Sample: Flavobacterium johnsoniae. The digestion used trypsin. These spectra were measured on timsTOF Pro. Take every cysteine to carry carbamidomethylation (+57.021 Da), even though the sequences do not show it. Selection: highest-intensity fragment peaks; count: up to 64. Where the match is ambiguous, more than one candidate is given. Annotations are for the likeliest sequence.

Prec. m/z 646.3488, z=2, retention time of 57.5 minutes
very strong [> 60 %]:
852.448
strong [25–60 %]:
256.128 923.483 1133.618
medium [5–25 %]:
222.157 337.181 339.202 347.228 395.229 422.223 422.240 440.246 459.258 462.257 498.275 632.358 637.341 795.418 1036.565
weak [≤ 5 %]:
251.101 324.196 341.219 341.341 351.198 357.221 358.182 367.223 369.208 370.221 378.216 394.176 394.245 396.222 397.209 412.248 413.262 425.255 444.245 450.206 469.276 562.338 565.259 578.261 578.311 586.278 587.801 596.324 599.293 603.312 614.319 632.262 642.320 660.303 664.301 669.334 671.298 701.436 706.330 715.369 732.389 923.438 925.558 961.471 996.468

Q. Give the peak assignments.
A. b3 at 256.13, internal GPLA at 339.20, a4 at 341.22, y3 at 347.23, b4-H2O at 351.20, b4 at 369.21, b5-H2O at 422.24, b5 at 440.25, y4-H2O at 444.25, y4 at 462.26, y6 at 632.36, prec-H2O^2 at 637.34, b7-H2O at 642.32, y7 at 795.42, y8 at 852.45, y9 at 923.48, y10 at 1036.57, y11 at 1133.62

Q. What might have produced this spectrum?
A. TGPLAGYAVDSLK
Estimated confidence: secure

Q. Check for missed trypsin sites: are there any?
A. It has none.

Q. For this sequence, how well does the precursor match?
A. Calc. m/z 646.3483, error +0.8 ppm.